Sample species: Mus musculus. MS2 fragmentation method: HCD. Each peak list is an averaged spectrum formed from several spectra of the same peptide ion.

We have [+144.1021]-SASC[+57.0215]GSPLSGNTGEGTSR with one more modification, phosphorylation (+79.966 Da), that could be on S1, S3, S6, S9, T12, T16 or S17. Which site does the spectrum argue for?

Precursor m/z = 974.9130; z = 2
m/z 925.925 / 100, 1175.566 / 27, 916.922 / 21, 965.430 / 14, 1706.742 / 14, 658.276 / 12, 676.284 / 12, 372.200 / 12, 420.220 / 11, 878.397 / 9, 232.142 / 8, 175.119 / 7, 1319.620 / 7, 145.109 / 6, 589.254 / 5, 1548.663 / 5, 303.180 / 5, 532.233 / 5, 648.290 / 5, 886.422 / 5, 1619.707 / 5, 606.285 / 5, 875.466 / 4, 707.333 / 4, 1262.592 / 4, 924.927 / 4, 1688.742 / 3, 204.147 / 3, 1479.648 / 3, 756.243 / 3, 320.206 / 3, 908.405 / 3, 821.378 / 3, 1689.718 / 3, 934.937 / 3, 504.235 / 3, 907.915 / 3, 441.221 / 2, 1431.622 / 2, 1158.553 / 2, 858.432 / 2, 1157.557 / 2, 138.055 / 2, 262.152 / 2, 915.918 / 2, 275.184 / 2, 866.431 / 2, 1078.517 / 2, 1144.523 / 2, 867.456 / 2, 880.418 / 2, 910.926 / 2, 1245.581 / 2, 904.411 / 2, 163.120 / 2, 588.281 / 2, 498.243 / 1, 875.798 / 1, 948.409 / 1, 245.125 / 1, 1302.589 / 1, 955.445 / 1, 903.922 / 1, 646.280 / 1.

The observation of b1 at 232.142 and b2 at 303.180 is consistent with S3 and inconsistent with S1. A fit to y13 at 1262.592, y14 at 1319.620 and y15 at 1479.648 is obtained with S3 and not with S6. ion(s): y10 at 965.430, y12 at 1175.566 and y14 at 1319.620 | fits: S3 | does not fit: S9. Site assignment: S3 ([+144.1021]-SAS[+79.9663]C[+57.0215]GSPLSGNTGEGTSR).

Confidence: 99%
Matched peaks: 925.925 [precursor-H3PO4(2+)]; 1175.566 [y12]; 965.430 [y10]; 676.284 [b6-H3PO4]; 372.200 [b3-H3PO4]; 420.220 [y4]; 878.397 [y9]; 232.142 [b1]; 175.119 [y1]; 1319.620 [y14]; 145.109 [whole tag]; 589.254 [b5-H3PO4]; 1548.663 [y16-H3PO4]; 303.180 [b2]; 532.233 [b4-H3PO4]; 886.422 [b8-H3PO4]; 1619.707 [y17-H3PO4]; 606.285 [y6]; 707.333 [y7]; 1262.592 [y13]; 204.147 [a1]; 1479.648 [y15]; 821.378 [y8]; 1431.622 [b14-H3PO4]; 1158.553 [y12-H2O isotope]; 1157.557 [y12-H2O]; 262.152 [y2]; 275.184 [a2]; 1078.517 [y11]; 1144.523 [b11-H3PO4]; 588.281 [y12(2+)]; 948.409 [y10-NH3]; 245.125 [y2-NH3]; 1302.589 [b13-H3PO4]